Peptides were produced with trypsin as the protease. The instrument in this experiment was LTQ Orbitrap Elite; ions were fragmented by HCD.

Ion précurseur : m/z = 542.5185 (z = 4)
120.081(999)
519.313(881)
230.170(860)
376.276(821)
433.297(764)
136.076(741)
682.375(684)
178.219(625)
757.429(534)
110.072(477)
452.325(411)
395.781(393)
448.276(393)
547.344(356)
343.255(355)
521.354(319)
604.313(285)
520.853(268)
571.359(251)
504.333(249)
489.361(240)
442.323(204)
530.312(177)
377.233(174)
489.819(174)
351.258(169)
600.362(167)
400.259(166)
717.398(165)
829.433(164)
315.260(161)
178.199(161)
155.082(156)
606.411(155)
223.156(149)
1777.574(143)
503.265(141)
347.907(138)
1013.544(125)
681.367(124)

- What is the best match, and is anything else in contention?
  [+229.1629]-FAAYFQQGDM[+15.9949]ESNGK[+229.1629] [99%]

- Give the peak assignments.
  376.28 [y1], 433.30 [y2], 547.34 [y3], 448.28 [b2], 519.31 [b3], 682.38 [b4], 530.31 [y3-NH3], 120.08 [Imm-F], 136.08 [Imm-Y], 230.17 [whole tag]

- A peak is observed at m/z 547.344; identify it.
  For m/z 547.344, the assignment is y3: the last 3 residues (NGK), charge 1+.

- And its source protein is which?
  Glucose-6-phosphate isomerase (Gpi, P06745), residues 348 to 362.